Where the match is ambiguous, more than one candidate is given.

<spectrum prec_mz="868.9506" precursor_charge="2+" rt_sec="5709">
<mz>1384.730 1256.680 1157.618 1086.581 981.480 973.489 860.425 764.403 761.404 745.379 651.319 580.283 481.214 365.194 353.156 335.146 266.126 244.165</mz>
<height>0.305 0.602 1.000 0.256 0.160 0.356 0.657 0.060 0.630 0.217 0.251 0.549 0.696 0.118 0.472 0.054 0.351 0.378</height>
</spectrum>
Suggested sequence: NTHQVALLDAATSGNPK (very strong, 99%)
Modifications: none; Formula: C73H121N23O26; Calculated mass: 1735.8853 Da; Source protein: Dihydroorotase (pyrC, Q88NW7); Protein positions: 226-242; Taxon: Pseudomonas putida; Measured neutral mass: 1735.887 Da; Residues the ladder does not order: N1-T2, L8-D9, A10-N15, P16-K17
Peaks accounted for: y(2) = 244.165, HQ internal = 266.126, b(3)-H2O = 335.146, b(3) = 353.156, HQV internal = 365.194, b(4) = 481.214, b(5) = 580.283, b(6) = 651.319, y(8) = 745.379, y(15)^2 = 761.404, b(7) = 764.403, y(10) = 973.489, y(11) = 1086.581, y(12) = 1157.618, y(13) = 1256.680, y(14) = 1384.730

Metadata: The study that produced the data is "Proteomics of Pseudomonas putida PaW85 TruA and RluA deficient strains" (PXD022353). The sample analysed here came from Pseudomonas putida KT2440. Sample details: strain: PaW85 (KT2440 isogenic); material: whole cells; genotype: wild type; medium: M9 glucose + casamino acids; time: mid-log phase. Proteolysis was carried out with trypsin. For these measurements the instrument was LTQ Orbitrap XL.